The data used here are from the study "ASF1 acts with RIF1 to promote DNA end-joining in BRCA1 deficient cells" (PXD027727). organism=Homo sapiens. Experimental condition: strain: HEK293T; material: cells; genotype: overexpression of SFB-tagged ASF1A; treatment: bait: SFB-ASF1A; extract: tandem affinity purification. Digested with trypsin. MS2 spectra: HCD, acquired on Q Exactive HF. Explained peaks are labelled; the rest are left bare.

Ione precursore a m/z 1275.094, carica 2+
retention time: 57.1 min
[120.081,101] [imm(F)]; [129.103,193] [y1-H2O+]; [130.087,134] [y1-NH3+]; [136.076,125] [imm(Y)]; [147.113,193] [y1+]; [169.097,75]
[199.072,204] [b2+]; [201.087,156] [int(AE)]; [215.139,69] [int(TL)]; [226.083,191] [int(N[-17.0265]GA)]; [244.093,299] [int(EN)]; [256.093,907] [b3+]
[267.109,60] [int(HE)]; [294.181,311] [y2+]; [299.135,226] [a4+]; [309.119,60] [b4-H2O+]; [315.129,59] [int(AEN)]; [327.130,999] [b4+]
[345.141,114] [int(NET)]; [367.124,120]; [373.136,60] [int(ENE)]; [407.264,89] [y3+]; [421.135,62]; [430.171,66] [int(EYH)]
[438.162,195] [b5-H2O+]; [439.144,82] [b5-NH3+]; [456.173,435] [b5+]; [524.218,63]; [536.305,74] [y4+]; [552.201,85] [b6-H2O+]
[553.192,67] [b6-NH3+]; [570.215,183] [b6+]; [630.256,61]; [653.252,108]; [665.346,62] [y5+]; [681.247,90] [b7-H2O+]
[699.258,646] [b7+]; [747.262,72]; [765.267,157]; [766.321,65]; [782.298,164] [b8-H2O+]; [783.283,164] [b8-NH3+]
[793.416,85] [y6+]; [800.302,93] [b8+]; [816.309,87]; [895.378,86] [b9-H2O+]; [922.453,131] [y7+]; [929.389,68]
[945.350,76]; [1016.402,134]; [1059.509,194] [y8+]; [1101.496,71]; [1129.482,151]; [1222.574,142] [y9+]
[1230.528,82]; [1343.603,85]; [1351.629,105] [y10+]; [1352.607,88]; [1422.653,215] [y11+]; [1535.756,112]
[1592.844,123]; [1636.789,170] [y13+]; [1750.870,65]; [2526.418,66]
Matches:
1. TN[-17.0265]GAENETLTLAEYHEQEEIFK	75%
Neutral mass: 2548.173 Da